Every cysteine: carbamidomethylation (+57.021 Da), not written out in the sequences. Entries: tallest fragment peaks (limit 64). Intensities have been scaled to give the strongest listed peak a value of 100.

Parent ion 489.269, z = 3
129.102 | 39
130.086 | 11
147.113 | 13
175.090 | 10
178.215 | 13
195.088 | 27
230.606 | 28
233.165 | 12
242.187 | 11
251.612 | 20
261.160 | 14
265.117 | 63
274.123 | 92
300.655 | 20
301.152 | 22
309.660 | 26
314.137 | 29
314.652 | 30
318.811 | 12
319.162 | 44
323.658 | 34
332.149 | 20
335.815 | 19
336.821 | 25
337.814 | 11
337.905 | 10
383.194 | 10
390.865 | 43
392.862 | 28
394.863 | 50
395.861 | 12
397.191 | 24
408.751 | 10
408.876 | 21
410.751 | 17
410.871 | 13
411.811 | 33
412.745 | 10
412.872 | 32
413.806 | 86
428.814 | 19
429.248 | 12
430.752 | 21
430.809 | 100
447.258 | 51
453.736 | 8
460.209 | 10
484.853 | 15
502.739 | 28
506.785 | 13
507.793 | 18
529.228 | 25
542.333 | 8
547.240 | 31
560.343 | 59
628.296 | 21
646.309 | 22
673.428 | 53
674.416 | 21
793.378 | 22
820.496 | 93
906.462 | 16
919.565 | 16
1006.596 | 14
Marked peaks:
m/z 129.102: y1-H2O
m/z 130.086: y1-NH3
m/z 147.113: y1
m/z 195.088: b2
m/z 230.606: b4^2+
m/z 233.165: internal FL-CO
m/z 242.187: internal IK
m/z 261.160: internal FL
m/z 265.117: b5-H2O^2+
m/z 274.123: b5^2+
m/z 301.152: y3-H2O
m/z 314.137: b3-H2O
m/z 314.652: b6-H2O^2+
m/z 319.162: y3
m/z 323.658: b6^2+
m/z 332.149: b3
m/z 397.191: b7^2+
m/z 410.751: y7^2+
m/z 429.248: y4-H2O
m/z 447.258: y4
m/z 453.736: b8^2+
m/z 460.209: b4
m/z 529.228: b5-H2O
m/z 542.333: y5-H2O
m/z 547.240: b5
m/z 560.343: y5
m/z 628.296: b6-H2O
m/z 646.309: b6
m/z 673.428: y6
m/z 793.378: b7
m/z 820.496: y7
m/z 906.462: b8
m/z 919.565: y8
m/z 1006.596: y9
Best candidate: HGHQSVFLIKGDK (99%)
PTMs: none
Elemental formula: C66H104N20O18
Observed mass: 1464.785 Da
Residues whose order the peaks leave open: H1-G2, G11-D12

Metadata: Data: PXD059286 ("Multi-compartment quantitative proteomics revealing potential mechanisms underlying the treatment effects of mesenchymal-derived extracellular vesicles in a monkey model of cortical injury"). Organism(s): Macaca mulatta. Sample details: material: depleted plasma; health: cortical injury of primary motor cortex; time: 14 days after injury (before second infusion). Protein digestion was performed with trypsin. These are HCD spectra acquired on Orbitrap Fusion Lumos.